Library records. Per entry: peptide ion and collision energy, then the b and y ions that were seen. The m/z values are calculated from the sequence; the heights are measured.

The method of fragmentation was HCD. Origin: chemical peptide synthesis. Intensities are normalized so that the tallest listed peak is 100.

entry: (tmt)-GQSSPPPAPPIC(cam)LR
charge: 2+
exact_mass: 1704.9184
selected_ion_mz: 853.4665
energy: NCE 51
peak_list:
  - [175.119, 61, "y1"]
  - [287.192, 99, "b1"]
  - [288.203, 16, "y2"]
  - [415.250, 100, "b2"]
  - [448.234, 10, "y3"]
  - [502.282, 67, "b3"]
  - [561.318, 71, "y4"]
  - [589.314, 71, "b4"]
  - [658.370, 25, "y5"]
  - [686.367, 5, "b5"]
  - [755.423, 27, "y6"]
  - [783.420, 4, "b6"]
  - [826.460, 5, "y7"]
  - [923.513, 17, "y8"]
  - [951.510, 2, "b8"]
  - [1020.566, 6, "y9"]
  - [1117.619, 5, "y10"]
  - [1204.651, 2, "y11"]

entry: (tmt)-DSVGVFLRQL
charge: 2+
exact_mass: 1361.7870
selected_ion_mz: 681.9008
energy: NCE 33
peak_list:
  - [260.160, 12, "y2"]
  - [345.197, 55, "b1"]
  - [416.262, 7, "y3"]
  - [432.229, 23, "b2"]
  - [529.346, 6, "y4"]
  - [531.298, 23, "b3"]
  - [552.324, 100, "b8^2+"]
  - [588.319, 21, "b4"]
  - [616.353, 33, "b9^2+"]
  - [676.414, 11, "y5"]
  - [687.387, 67, "b5"]
  - [775.482, 4, "y6"]
  - [832.504, 23, "y7"]
  - [834.456, 48, "b6"]
  - [931.572, 12, "y8"]
  - [947.540, 18, "b7"]
  - [1018.604, 38, "y9"]

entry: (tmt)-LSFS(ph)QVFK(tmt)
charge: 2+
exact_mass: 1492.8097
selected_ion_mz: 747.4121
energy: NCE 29
peak_list:
  - [343.254, 100, "b1"]
  - [376.276, 83, "y1"]
  - [430.286, 47, "b2"]
  - [523.344, 95, "y2"]
  - [577.355, 38, "b3"]
  - [622.413, 38, "y3"]
  - [750.471, 95, "y4"]
  - [917.469, 16, "y5"]
  - [971.480, 22, "b6"]
  - [1118.548, 15, "b7"]
  - [1151.570, 23, "y7"]

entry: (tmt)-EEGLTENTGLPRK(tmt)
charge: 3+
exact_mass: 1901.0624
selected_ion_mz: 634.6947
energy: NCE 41
peak_list:
  - [315.218, 24, "y3^2+"]
  - [359.213, 60, "b1"]
  - [371.760, 4, "y4^2+"]
  - [376.276, 88, "y1"]
  - [400.271, 14, "y5^2+"]
  - [450.795, 12, "y6^2+"]
  - [488.255, 52, "b2"]
  - [507.816, 48, "y7^2+"]
  - [532.377, 2, "y2"]
  - [545.277, 74, "b3"]
  - [572.338, 8, "y8^2+"]
  - [622.862, 20, "y9^2+"]
  - [629.430, 30, "y3"]
  - [658.361, 100, "b4"]
  - [679.404, 8, "y10^2+"]
  - [707.914, 36, "y11^2+"]
  - [759.409, 56, "b5"]
  - [763.904, 16, "b12^2+"]
  - [772.436, 44, "y12^2+"]
  - [799.535, 18, "y5"]
  - [888.451, 70, "b6"]
  - [900.583, 14, "y6"]
  - [1002.494, 30, "b7"]
  - [1014.626, 26, "y7"]
  - [1103.542, 12, "b8"]
  - [1160.563, 46, "b9"]
  - [1244.716, 36, "y9"]
  - [1273.647, 14, "b10"]
  - [1357.800, 4, "y10"]
  - [1370.700, 8, "b11"]
  - [1414.822, 10, "y11"]
  - [1543.864, 6, "y12"]

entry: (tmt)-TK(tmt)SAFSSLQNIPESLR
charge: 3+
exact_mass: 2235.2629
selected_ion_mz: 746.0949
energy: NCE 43
peak_list:
  - [175.119, 80, "y1"]
  - [288.203, 11, "y2"]
  - [301.169, 5, "y5^2+"]
  - [331.218, 15, "b1"]
  - [344.742, 12, "b2^2+"]
  - [375.235, 51, "y3"]
  - [388.258, 31, "b3^2+"]
  - [423.776, 54, "b4^2+"]
  - [497.310, 50, "b5^2+"]
  - [504.278, 11, "y4"]
  - [540.826, 64, "b6^2+"]
  - [584.342, 83, "b7^2+"]
  - [601.330, 100, "y5"]
  - [640.884, 26, "b8^2+"]
  - [688.476, 5, "b2"]
  - [704.914, 25, "b9^2+"]
  - [714.414, 15, "y6"]
  - [761.935, 15, "b10^2+"]
  - [775.508, 6, "b3"]
  - [828.457, 21, "y7"]
  - [846.545, 8, "b4"]
  - [953.533, 3, "y15^2+"]
  - [956.516, 14, "y8"]
  - [993.613, 6, "b5"]
  - [1069.600, 6, "y9"]
  - [1080.645, 4, "b6"]
  - [1156.632, 4, "y10"]
  - [1167.677, 6, "b7"]
  - [1243.664, 7, "y11"]
  - [1280.761, 3, "b8"]
  - [1390.733, 3, "y12"]
  - [1461.770, 1, "y13"]
  - [1548.802, 2, "y14"]

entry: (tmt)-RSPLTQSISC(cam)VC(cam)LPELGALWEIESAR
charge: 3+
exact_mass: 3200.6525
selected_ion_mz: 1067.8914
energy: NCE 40
peak_list:
  - [175.119, 47, "y1"]
  - [246.156, 8, "y2"]
  - [333.188, 28, "y3"]
  - [386.271, 14, "b1"]
  - [392.748, 6, "b5^2+"]
  - [456.777, 18, "b6^2+"]
  - [462.231, 13, "y4"]
  - [500.293, 60, "b7^2+"]
  - [556.835, 32, "b8^2+"]
  - [575.315, 38, "y5"]
  - [600.351, 37, "b9^2+"]
  - [680.366, 66, "b10^2+"]
  - [683.440, 8, "b4"]
  - [704.357, 17, "y6"]
  - [729.900, 24, "b11^2+"]
  - [784.488, 6, "b5"]
  - [809.916, 42, "b12^2+"]
  - [866.458, 12, "b13^2+"]
  - [890.437, 37, "y7"]
  - [912.546, 12, "b6"]
  - [979.505, 10, "b15^2+"]
  - [999.578, 24, "b7"]
  - [1003.521, 24, "y8"]
  - [1074.558, 14, "y9"]
  - [1112.662, 13, "b8"]
  - [1131.579, 66, "y10"]
  - [1199.695, 15, "b9"]
  - [1244.663, 38, "y11"]
  - [1359.725, 9, "b10"]
  - [1373.706, 19, "y12"]
  - [1458.794, 6, "b11"]
  - [1470.759, 100, "y13"]
  - [1583.843, 6, "y14"]
  - [1618.824, 6, "b12"]
  - [1743.873, 8, "y15"]